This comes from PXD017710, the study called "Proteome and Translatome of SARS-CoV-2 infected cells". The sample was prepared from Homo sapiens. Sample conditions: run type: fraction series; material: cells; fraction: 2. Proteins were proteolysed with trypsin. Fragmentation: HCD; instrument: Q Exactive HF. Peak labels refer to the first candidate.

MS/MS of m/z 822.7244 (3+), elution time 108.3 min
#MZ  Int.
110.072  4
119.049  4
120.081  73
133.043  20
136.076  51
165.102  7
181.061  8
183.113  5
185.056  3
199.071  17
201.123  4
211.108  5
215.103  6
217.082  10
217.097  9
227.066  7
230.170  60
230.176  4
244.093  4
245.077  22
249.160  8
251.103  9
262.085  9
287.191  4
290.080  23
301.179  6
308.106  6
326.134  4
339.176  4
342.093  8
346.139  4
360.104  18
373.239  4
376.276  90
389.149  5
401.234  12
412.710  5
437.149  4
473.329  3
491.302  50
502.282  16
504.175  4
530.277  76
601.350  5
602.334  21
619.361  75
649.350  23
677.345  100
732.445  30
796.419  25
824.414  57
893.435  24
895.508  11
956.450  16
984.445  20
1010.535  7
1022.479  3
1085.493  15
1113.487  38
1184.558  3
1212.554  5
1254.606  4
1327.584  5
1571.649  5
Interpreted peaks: y1 +K(+229.16) at 376.276, y2 +D at 491.302, y3 +Q at 619.361, y4 +I at 732.445, y5 +Y at 895.508, y6 +D at 1010.535, y8 +DE at 1254.606, b1 +(+229.16)-G at 287.191, b2 +N at 401.234, b3 +E at 530.277, b4 +F at 677.345, b5 +F at 824.414, b6 +C(+57.02) at 984.445, b7 +E at 1113.487, b8 +V at 1212.554, b9 +D at 1327.584, b11 +ED at 1571.649, y3-H2O at 601.350, y3-NH3 at 602.334, y3-H2O²⁺ at 301.179, a2 at 373.239, a3 at 502.282, a4 at 649.350, a5 at 796.419, a6 at 956.450, a7 at 1085.493, a8 at 1184.558, internal VD at 215.103, internal DE-CO at 217.082, internal DE-H2O at 227.066, internal NE at 244.093, internal DE at 245.077, internal C(+57.02)E-CO at 262.085, internal C(+57.02)E at 290.080, internal FC(+57.02) at 308.106, internal DED-H2O at 342.093, internal DED at 360.104, internal C(+57.02)EV at 389.149, internal FC(+57.02)E at 437.149, internal C(+57.02)EVD at 504.175, immonium F at 120.081, immonium C(cam) at 133.043, immonium Y at 136.076, cleaved tag at 230.170
Candidates, best first:
#1 (+229.16)-GNEFFC(+57.02)EVDEDYIQDK(+229.16) [high]
Mods: a TMT 6/10/11-plex tag on the N-terminus, carbamidomethylation on C6 and a TMT 6/10/11-plex tag on K16 | Molecular formula: C103[13C]8H162N22[15N]2O37S | Precursor mass error: +2.1 ppm | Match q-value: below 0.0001 | Source protein: Casein kinase II subunit beta (CSNK2B, P67870) | Position in protein: 18-33 | Taxon: Homo sapiens | Observed mass: 2465.151 Da | Order not shown by the fragments: none